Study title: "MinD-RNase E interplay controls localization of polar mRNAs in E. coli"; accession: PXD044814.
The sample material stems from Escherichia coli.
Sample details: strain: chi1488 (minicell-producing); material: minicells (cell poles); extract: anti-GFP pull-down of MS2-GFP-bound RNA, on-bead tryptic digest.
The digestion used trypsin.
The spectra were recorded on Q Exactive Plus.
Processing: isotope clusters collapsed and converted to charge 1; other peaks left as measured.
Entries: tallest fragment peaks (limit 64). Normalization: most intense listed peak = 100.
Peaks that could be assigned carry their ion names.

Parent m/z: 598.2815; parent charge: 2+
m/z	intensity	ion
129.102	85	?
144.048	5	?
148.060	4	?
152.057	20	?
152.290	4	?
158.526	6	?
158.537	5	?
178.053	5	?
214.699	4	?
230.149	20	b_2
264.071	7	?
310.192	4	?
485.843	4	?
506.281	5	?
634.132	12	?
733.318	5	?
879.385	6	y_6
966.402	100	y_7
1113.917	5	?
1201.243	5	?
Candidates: {"TKSFYYC[Carbamidomethyl]AR": "fairly confident"}
PTMs: carbamidomethylation on C7; Monoisotopic mass: 1194.5492 Da; Error: -0.6 ppm; Share of listed intensity explained: 41%; Bonds covered: 2 of 8; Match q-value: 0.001